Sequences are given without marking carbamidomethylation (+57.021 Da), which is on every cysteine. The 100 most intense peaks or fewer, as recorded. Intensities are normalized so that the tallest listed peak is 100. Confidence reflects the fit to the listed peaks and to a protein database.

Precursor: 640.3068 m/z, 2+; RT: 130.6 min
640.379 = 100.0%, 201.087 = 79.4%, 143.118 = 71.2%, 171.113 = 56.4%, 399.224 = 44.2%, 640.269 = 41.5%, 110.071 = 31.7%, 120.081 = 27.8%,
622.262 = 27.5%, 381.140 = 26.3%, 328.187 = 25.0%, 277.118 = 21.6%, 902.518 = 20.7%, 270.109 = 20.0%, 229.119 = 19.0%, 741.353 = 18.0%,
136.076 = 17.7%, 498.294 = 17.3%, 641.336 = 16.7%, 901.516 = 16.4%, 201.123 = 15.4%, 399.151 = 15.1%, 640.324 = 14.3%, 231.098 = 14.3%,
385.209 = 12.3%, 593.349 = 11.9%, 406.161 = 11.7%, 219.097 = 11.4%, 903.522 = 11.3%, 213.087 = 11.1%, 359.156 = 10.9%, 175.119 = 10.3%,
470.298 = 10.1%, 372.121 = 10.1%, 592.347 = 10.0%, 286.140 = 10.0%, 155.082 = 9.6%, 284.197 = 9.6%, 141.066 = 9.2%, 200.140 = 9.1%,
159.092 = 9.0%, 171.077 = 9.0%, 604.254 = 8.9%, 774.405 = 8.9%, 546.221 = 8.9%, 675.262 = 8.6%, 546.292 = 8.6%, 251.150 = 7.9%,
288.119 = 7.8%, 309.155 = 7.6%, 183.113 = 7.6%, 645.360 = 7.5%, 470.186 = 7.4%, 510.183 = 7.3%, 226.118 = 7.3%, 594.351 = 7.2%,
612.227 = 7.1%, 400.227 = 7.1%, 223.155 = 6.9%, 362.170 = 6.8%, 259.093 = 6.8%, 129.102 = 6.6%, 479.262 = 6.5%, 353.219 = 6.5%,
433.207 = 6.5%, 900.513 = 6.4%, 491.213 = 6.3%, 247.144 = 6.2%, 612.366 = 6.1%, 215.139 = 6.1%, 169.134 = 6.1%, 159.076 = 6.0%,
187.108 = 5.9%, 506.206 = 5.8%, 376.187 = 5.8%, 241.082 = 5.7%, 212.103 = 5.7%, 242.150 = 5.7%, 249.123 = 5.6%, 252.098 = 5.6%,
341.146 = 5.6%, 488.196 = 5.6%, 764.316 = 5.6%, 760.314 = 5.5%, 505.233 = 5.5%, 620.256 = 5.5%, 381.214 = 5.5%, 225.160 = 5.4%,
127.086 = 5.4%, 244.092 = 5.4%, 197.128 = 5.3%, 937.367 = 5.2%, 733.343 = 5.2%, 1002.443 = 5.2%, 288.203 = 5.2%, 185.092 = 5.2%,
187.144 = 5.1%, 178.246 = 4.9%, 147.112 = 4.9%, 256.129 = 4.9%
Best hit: AVLDVFEEGTEA, 0.99
Calculated mass: 1278.5980 Da; Precursor error: +0.8 ppm; Intensity explained: 36%; Backbone bonds with an ion: 7 of 11; Species: Homo sapiens; Observed mass: 1278.599 Da; Termini: one end was not made by the enzyme; Order not shown by the fragments: A1-V2, E8-T10, E11-A12
Peaks accounted for:
201.087 → y(2)-H2O+
143.118 → a(2)+
171.113 → b(2)+
399.224 → b(4)+
120.081 → immonium F
328.187 → internal-VLD
270.109 → internal-EGT-H2O
498.294 → b(5)+
406.161 → internal-FEE
219.097 → y(2)+
359.156 → y(4)-H2O+
470.298 → a(5)+
284.197 → b(3)+
774.405 → b(7)+
288.119 → internal-EGT
645.360 → b(6)+
400.227 → b(4)+ isotope
362.170 → internal-DVF
491.213 → internal-DVFE
506.206 → y(5)+
376.187 → internal-VFE
488.196 → y(5)-H2O+
764.316 → y(7)-H2O+
381.214 → b(4)-H2O+

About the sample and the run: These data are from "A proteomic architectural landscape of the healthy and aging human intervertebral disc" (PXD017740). The sample was sourced from Homo sapiens. Sample details: material: intervertebral disc; extract: 4M guanidine hydrochloride extract, tryptic peptides; fraction: high pH reversed-phase fraction 2. The digest was prepared with trypsin. Instrument used: Orbitrap Fusion Lumos. Fragmentation used: HCD.